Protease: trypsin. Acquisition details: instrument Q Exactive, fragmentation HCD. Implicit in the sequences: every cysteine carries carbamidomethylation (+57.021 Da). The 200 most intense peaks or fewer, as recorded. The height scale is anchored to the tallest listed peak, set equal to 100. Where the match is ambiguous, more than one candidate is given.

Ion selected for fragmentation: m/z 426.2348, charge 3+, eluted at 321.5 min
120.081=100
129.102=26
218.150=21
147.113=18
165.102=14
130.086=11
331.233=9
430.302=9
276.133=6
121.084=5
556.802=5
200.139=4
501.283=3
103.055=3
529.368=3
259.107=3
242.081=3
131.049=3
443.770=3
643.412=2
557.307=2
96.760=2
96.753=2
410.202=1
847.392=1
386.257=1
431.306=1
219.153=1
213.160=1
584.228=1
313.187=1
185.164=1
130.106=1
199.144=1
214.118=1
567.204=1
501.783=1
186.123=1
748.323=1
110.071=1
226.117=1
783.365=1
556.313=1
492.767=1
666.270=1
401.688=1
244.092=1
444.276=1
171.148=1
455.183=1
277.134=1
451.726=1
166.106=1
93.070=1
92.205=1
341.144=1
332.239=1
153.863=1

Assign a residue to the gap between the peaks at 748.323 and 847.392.
Observed difference: 99.069. Matching residue: valine (V). Residue mass: 99.068.

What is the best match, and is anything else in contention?
1. FQDDKNVVIAK | 99%

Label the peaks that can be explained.
147.113 y1, 218.150 y2, 331.233 y3, 430.302 y4, 529.368 y5, 643.412 y6, 386.257 y7^2+, 443.770 y8^2+, 501.283 y9^2+, 276.133 b2, 748.323 b6, 847.392 b7, 129.102 y1-H2O, 130.086 y1-NH3, 200.139 y2-H2O, 492.767 y9-NH3^2+, 556.313 y10-H2O^2+, 556.802 y10-NH3^2+, 259.107 b2-NH3, 171.148 int(VV-CO), 185.164 int(VI-CO), 186.123 int(NV-CO), 199.144 int(VV), 213.160 int(VI), 214.118 int(NV), 244.092 int(QD), 313.187 int(NVV), 120.081 immonium F, 121.084 immonium F isotope, 130.106 y1-H2O isotope, 219.153 y2 isotope, 277.134 b2 isotope, 332.239 y3 isotope, 431.306 y4 isotope, 444.276 y8^2+ isotope, 501.783 y9^2+ isotope, 557.307 y10-NH3^2+ isotope

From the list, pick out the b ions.
b2, b6 and b7.

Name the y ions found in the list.
y1, y2, y3, y4, y5, y6, y7, y8 and y9.

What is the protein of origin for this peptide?
Protein disulfide-isomerase (TRIADDRAFT_52862, B3RMN2, Trichoplax adhaerens), residues 396 to 406.

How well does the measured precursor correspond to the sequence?
The calculated value is m/z 426.2347, and the resulting error is +0.2 ppm.